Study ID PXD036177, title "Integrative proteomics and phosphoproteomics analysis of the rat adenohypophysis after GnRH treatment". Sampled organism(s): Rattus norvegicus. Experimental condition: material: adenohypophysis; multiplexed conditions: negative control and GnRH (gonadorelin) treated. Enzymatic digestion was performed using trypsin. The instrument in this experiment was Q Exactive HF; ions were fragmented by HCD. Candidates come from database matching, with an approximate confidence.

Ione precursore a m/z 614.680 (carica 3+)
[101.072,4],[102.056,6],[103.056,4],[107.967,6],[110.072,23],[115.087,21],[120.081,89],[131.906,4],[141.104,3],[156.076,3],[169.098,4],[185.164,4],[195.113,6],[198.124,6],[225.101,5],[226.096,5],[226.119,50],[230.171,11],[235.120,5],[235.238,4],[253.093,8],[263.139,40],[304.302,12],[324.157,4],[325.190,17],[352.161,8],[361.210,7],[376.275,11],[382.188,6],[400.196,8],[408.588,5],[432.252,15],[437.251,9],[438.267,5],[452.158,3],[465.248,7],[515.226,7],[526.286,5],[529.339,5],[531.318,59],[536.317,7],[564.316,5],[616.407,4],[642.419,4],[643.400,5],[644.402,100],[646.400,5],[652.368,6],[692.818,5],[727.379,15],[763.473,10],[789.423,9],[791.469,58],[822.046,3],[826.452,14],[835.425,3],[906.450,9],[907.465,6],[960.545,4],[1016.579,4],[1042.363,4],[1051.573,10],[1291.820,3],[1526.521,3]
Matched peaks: 101.072 is immonium Q, 110.072 is immonium H, 120.081 is immonium F, 198.124 is int PQ-28, 225.101 is int DH-28, 226.119 is int PQ, 230.171 is tag ion, 235.120 is int HP, 253.093 is int DH, 263.139 is y2, 325.190 is int PQV, 352.161 is int VDH, 361.210 is b1, 382.188 is y3-18, 400.196 is y3, 432.252 is b2, 465.248 is int IVDH, 515.226 is y4, 526.286 is y9^2, 531.318 is b3, 616.407 is a4, 644.402 is b4, 652.368 is int PQVIVD, 727.379 is y6, 763.473 is a5, 791.469 is b5, 826.452 is y7, 1016.579 is b7, 1051.573 is y9
ID: [+229.1629]-MAVLFPQVIVDHPF (99%)
Monoisotopic mass: 1841.0113 Da | Protein match: Neuroserpin (Serpini1, Q9JLD2) | Organism: Rattus norvegicus | Cleavage: one end was not made by the enzyme | Order not fixed by the main ion series: P6-Q7, I9-V10, P13-F14